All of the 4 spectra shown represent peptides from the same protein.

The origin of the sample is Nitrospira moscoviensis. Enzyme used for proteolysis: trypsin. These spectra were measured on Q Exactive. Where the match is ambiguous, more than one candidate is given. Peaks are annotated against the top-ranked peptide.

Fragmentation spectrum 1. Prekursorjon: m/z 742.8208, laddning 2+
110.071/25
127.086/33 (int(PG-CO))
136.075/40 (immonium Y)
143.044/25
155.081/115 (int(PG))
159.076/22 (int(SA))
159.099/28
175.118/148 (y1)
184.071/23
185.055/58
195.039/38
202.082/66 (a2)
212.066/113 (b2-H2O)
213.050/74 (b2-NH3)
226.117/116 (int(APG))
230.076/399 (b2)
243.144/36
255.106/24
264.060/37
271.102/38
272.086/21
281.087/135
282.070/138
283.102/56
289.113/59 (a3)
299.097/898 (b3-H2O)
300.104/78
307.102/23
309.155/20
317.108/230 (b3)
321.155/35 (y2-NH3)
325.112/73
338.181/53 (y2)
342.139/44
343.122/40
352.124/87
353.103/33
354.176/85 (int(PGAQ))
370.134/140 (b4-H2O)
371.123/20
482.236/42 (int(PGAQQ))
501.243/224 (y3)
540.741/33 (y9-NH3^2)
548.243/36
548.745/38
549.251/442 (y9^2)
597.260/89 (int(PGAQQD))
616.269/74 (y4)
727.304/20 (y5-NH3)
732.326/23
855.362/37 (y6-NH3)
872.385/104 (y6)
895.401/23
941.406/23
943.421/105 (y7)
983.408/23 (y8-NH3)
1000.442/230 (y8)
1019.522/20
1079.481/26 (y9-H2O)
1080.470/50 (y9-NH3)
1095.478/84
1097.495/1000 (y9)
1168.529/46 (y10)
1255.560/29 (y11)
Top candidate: DNSAPGAQQDYYR
Confidence: very high

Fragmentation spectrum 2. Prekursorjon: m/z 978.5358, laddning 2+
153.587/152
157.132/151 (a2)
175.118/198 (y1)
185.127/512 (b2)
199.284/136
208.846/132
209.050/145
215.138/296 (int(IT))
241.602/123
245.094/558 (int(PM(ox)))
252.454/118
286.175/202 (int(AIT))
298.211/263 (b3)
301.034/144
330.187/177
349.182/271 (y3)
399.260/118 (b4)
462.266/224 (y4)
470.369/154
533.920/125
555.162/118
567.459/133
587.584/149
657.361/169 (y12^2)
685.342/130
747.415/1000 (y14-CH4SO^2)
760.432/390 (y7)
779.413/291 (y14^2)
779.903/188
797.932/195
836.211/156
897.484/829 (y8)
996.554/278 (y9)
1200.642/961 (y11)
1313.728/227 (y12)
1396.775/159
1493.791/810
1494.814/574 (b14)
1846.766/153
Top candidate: LAITPM(ox)IGFVHGQLLSSR
Confidence: very high

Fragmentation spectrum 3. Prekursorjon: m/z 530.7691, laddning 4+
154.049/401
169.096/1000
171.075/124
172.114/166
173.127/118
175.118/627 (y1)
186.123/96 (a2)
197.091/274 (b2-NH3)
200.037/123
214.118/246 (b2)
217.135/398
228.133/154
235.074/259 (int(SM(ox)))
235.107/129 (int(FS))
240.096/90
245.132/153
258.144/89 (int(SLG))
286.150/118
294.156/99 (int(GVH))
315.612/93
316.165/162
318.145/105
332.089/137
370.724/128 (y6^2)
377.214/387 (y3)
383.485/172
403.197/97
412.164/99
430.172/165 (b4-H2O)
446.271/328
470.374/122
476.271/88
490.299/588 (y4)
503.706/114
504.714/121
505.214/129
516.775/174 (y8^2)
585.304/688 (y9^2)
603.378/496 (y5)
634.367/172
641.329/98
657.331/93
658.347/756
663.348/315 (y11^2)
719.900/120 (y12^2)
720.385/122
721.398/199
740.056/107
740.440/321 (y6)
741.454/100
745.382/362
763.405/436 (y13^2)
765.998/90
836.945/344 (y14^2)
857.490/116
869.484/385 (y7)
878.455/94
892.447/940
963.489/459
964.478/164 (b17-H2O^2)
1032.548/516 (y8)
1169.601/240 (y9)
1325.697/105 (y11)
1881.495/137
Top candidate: VNSM(ox)FSLGVHYEHLLTTR
Confidence: very high

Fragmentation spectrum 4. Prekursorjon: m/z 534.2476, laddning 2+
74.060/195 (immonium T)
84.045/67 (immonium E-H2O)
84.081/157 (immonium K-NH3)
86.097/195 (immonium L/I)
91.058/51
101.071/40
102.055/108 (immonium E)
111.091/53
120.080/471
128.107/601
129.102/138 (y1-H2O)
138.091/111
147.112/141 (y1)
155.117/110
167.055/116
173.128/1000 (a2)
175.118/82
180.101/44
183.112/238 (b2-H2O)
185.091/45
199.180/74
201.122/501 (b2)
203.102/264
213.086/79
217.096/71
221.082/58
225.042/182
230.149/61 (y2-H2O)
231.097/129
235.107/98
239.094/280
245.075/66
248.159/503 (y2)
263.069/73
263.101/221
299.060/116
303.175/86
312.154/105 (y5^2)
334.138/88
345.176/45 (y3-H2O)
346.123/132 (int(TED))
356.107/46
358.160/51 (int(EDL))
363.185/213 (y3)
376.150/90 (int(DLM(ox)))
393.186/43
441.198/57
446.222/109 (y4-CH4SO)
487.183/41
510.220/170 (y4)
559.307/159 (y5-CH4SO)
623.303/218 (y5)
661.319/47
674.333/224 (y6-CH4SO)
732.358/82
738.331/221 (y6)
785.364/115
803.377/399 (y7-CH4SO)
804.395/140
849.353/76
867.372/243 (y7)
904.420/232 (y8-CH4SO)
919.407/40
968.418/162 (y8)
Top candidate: VTEDLM(ox)DTK
Confidence: very high

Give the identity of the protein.
Uncharacterized protein (NITMOv2_1266, A0A0K2G9Z6).

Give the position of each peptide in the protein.
VTEDLMDTK (62-70), LAITPMIGFVHGQLLSSR (141-158), VNSMFSLGVHYEHLLTTR (253-270), DNSAPGAQQDYYR (271-283).

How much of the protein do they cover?
In residues: 58 of 322, or 18%.